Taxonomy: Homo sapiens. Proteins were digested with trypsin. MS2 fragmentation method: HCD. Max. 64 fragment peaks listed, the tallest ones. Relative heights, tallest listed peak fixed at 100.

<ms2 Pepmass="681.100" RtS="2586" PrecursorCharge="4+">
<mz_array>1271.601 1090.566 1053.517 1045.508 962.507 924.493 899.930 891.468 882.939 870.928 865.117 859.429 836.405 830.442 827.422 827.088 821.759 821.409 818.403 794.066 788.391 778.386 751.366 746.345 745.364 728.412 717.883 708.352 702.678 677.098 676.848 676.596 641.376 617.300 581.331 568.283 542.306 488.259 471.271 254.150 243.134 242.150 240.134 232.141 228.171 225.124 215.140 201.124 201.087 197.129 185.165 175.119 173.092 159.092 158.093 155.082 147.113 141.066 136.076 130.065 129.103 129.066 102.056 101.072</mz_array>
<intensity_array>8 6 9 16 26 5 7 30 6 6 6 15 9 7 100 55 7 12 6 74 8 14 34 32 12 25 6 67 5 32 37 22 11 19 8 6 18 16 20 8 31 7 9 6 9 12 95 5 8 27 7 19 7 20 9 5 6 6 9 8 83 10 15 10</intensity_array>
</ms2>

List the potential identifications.
ELVKEPARAGDRQPEWLEEQQGR - high, 99%

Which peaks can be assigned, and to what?
101.072 (imm(Q)), 102.056 (a1), 129.066 (int. AG), 158.093 (y1-17), 159.092 (imm(W)), 175.119 (y1), 215.140 (a2), 225.124 (b2-18), 228.171 (int. VK), 232.141 (y2), 243.134 (b2), 488.259 (y4), 568.283 (int. PARAGD), 581.331 (b5-18), 617.300 (y5), 676.596 (parent-18^4), 676.848 (parent-17^4), 677.098 (parent-17^4 M+1), 708.352 (y18^3), 746.345 (y6), 751.366 (y19^3), 778.386 (y12^2), 794.066 (y20^3), 827.088 (y21^3), 827.422 (y21^3 M+1), 859.429 (y7), 899.930 (y15^2), 1045.508 (y8), 1053.517 (y18-17^2), 1271.601 (y10)

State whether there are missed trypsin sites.
Total missed: 3 (after K4, R8 and R12).

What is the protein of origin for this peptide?
Nuclear mitotic apparatus protein 1 (NUMA1, Q14980), residues 936 to 958.

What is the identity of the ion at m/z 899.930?
m/z 899.930 is y15^2: the last 15 residues (AGDRQPEWLEEQQGR), charge 2+.